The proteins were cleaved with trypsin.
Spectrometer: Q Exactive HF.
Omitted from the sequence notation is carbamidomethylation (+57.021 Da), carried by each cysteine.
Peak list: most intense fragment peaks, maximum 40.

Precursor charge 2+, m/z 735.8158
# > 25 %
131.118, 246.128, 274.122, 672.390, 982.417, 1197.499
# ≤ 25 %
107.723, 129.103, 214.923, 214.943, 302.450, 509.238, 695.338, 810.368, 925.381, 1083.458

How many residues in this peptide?
Residues: 13.

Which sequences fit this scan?
LCNTGDN[+0.9840]SVCTTK, probability 0.99

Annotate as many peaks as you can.
y1-18	129.103
a2	246.128
b2	274.122
y4	509.238
y6	695.338
y7	810.368
y8	925.381
y9	982.417
y10	1083.458
y11	1197.499

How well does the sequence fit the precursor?
With a calculated m/z of 735.8136, the error comes to +3.0 ppm.

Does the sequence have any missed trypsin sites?
None present.